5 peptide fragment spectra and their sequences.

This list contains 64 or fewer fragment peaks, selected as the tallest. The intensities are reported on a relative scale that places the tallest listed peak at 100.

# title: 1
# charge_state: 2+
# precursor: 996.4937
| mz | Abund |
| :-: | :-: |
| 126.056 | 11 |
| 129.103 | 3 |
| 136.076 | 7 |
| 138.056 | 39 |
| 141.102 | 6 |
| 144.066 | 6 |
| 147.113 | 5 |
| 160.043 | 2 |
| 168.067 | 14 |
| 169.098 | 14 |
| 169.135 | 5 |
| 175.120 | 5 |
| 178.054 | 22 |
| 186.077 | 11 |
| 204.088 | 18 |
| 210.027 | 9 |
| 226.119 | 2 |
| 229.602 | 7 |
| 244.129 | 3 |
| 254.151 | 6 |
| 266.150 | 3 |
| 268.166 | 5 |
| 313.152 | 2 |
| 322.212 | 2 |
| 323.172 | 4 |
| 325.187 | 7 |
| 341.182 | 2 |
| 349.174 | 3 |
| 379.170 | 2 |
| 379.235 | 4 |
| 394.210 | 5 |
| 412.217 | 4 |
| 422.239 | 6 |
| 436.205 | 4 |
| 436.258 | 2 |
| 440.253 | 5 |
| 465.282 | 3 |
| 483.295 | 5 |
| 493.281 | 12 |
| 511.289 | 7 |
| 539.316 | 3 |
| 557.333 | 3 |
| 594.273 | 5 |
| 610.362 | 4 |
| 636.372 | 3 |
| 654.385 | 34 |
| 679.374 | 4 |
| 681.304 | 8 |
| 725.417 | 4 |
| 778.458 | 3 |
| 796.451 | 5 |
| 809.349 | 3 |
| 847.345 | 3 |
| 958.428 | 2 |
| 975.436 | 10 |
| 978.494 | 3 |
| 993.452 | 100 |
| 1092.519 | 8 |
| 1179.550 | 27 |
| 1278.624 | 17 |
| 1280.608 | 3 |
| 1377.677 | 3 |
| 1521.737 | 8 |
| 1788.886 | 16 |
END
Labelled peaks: y1 +K 147.113 | y3 +SD 349.174 | y4 +S 436.205 | y6 +SA 594.273 | y7 +S 681.304 | y8 +Q 809.349 | y10 +PS 993.452 | y11 +V 1092.519 | y12 +S 1179.550 | y13 +V 1278.624 | y14 +V 1377.677 | y16 +GS 1521.737 | b2 +AP 169.098 | b3 +V 268.166 | b4 +G 325.187 | b5 +S 412.217 | b6 +V 511.289 | b7 +V 610.362 | b9 +SV 796.451 | y1-H2O 129.103 | y2-H2O 244.129 | y10-H2O 975.436 | b5-H2O 394.210 | b6-H2O 493.281 | b8-H2O 679.374 | b9-H2O 778.458 | a2 141.102 | a6 483.295 | oxonium HexNAc fragment 138.056 | oxonium HexNAc fragment 144.066 | oxonium HexNAc-2H2O 168.067 | oxonium HexNAc-H2O 186.077 | oxonium HexNAc 204.088 | Y0 1788.886 | internal PVG 254.151 | internal PSQ 313.152 | internal PVGS 341.182 | internal PVGSV 440.253 | internal PVGSVV 539.316
Putative peptide: APVGSVVSVPSQSSASSDK plus O-linked sugar of composition HexNAc1 (+203.079 Da), site not determined (0.90)

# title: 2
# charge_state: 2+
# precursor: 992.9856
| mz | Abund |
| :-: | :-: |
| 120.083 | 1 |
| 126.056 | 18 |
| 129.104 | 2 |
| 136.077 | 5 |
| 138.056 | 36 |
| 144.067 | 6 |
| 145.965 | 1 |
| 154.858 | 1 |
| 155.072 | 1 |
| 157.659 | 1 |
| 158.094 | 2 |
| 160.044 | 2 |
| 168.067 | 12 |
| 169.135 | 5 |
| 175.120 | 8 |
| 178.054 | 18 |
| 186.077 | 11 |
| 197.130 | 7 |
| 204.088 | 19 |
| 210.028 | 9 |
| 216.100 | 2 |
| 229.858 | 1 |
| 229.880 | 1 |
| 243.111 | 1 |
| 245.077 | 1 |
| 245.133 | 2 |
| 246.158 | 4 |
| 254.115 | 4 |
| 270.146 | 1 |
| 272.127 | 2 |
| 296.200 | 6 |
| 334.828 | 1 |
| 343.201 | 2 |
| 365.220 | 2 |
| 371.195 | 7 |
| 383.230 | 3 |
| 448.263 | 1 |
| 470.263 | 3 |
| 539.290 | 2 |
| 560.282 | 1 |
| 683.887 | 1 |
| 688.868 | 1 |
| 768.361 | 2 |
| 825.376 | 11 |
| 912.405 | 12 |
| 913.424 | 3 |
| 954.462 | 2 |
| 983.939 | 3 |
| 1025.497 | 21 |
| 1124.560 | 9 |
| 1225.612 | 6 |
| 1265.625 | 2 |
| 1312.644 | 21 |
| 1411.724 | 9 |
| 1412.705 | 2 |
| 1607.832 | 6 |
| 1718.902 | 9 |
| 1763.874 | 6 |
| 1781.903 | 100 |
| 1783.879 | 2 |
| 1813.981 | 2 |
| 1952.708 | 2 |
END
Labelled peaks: y1 +R 175.120 | y8 768.361 | y9 +G 825.376 | y10 +S 912.405 | y11 +L 1025.497 | y12 +V 1124.560 | y13 +T 1225.612 | y14 +S 1312.644 | y15 +V 1411.724 | y17 +PV 1607.832 | b3 +SSP 272.127 | b4 +V 371.195 | b5 +V 470.263 | y1-NH3 158.094 | b3-H2O 254.115 | b6-H2O 539.290 | a4 343.201 | oxonium HexNAc fragment 138.056 | oxonium HexNAc fragment 144.067 | oxonium HexNAc-2H2O 168.067 | oxonium HexNAc-H2O 186.077 | oxonium HexNAc 204.088 | Y0 1781.903 | internal PV-CO 169.135 | internal PV 197.130 | internal PVV 296.200 | internal SPVV 383.230
Putative peptide: SSPVVSTVLSGSSGSSSTR and O-linked sugar of composition HexNAc1 (+203.079 Da), position not fixed by the fragments (0.90)

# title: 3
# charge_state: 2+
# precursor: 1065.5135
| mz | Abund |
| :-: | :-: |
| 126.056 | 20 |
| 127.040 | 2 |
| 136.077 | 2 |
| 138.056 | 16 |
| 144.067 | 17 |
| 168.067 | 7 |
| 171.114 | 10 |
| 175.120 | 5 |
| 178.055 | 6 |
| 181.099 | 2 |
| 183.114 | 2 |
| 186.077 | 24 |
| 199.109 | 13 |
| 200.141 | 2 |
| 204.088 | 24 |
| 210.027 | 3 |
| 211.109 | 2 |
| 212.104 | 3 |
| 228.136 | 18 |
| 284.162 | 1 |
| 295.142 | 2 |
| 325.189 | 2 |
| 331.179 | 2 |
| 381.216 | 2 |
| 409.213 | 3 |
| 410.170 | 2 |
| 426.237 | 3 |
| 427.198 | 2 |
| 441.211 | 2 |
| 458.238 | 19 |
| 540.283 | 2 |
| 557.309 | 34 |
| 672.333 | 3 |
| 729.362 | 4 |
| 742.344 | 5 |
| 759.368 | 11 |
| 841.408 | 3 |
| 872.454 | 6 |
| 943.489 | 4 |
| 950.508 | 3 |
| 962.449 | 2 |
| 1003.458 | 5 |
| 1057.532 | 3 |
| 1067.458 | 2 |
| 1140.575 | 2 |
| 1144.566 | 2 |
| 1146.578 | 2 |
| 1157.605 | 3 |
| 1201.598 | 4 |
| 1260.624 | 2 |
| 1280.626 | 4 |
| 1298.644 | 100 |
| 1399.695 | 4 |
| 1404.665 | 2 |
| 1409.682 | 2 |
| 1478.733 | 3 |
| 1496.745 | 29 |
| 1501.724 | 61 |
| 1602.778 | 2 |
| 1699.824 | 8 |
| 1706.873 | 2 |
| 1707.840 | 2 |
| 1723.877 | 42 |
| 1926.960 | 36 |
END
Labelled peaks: y1 +R 175.120 | y4 +PGE 458.238 | y5 +V 557.309 | y6 +D 672.333 | y7 +S 759.368 | y8 +I 872.454 | y9 +A 943.489 | y10 +N 1057.532 | y11 +S 1144.566 | y12 +G 1201.598 | y13 +P 1298.644 | y14 +T 1399.695 | y15 +P 1496.745 | b2 +LN 228.136 | b3 +P 325.189 | b4 +T 426.237 | y4-NH3 441.211 | y5-NH3 540.283 | y7-NH3 742.344 | y13-H2O 1280.626 | y15-H2O 1478.733 | b2-NH3 211.109 | b4-NH3 409.213 | a2 200.141 | oxonium HexNAc fragment 138.056 | oxonium HexNAc fragment 144.067 | oxonium HexNAc-2H2O 168.067 | oxonium HexNAc-H2O 186.077 | oxonium HexNAc 204.088 | Y0 1723.877 | Y1 1926.960 | internal PT-CO 171.114 | internal PT-H2O 181.099 | internal PT 199.109 | internal NP 212.104 | internal PGSNA 427.198
Putative peptide: LNPTPGSNAISDVPGER with O-linked sugar of composition HexNAc2 (+406.159 Da) (unlocalised) (0.90)

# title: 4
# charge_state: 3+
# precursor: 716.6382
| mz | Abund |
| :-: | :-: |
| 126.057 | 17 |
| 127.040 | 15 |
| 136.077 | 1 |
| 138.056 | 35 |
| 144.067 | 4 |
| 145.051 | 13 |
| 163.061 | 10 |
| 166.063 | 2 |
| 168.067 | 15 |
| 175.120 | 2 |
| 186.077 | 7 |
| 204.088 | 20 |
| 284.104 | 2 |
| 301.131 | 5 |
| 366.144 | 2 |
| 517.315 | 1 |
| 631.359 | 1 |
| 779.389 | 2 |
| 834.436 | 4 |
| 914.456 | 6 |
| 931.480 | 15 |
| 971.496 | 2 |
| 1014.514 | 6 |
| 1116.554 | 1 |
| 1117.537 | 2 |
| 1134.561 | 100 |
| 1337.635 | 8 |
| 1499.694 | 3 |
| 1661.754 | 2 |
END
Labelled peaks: y1 +R 175.120 | y4 +QTL 517.315 | y5 +N 631.359 | b2 +YH 301.131 | oxonium HexNAc fragment 138.056 | oxonium HexNAc fragment 144.067 | oxonium HexNAc-2H2O 168.067 | oxonium HexNAc-H2O 186.077 | oxonium HexNAc 204.088 | oxonium HexHexNAc 366.144 | Y0 931.480 | Y1 1134.561 | Y2 1337.635 | Y3 1499.694 | Y4 1661.754 | Imm-Y 136.077
Putative peptide: YHN[Glycan:HexNAc2Hex5]QTLR (0.90)
Taxon: Homo sapiens

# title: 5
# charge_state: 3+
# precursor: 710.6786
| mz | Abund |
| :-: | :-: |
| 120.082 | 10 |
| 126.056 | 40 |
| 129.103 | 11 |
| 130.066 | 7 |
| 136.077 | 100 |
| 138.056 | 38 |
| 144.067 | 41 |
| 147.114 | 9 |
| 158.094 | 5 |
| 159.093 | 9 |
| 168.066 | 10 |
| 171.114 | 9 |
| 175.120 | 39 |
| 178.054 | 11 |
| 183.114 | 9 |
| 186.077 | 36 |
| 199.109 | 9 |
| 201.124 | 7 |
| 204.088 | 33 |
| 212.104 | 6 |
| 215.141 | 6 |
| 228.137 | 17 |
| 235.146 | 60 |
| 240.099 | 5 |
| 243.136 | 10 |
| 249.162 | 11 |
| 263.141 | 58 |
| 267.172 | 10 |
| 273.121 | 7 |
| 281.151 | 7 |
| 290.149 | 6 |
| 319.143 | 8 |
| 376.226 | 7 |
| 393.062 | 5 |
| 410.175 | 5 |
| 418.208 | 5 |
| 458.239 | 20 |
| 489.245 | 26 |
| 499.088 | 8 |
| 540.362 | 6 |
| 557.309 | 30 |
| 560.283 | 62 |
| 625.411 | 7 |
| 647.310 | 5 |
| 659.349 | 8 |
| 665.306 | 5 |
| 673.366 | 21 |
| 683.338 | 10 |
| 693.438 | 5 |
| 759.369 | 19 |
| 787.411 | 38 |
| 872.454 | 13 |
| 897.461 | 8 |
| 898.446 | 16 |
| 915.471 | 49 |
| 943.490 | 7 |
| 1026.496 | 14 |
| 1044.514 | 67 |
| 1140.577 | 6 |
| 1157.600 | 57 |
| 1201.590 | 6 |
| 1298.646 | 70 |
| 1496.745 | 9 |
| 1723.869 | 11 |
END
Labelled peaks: y1 +R 175.120 | y4 +PGE 458.239 | y5 +V 557.309 | y7 +SD 759.369 | y8 +I 872.454 | y9 +A 943.490 | y12 +GSN 1201.590 | y13 +P 1298.646 | y15 +PT 1496.745 | b2 +LN 228.137 | y1-NH3 158.094 | oxonium HexNAc fragment 138.056 | oxonium HexNAc fragment 144.067 | oxonium HexNAc-2H2O 168.066 | oxonium HexNAc-H2O 186.077 | oxonium HexNAc 204.088 | Y0 1723.869 | internal SNA 273.121
Putative peptide: LNPTPGSNAISDVPGER with O-linked sugar of composition HexNAc2 (+406.159 Da) (unlocalised) (0.90)

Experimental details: Organism of origin: Homo sapiens. Proteins were proteolysed with trypsin. The instrument used was Q Exactive. Note that fragments of known charge are reported as if singly charged.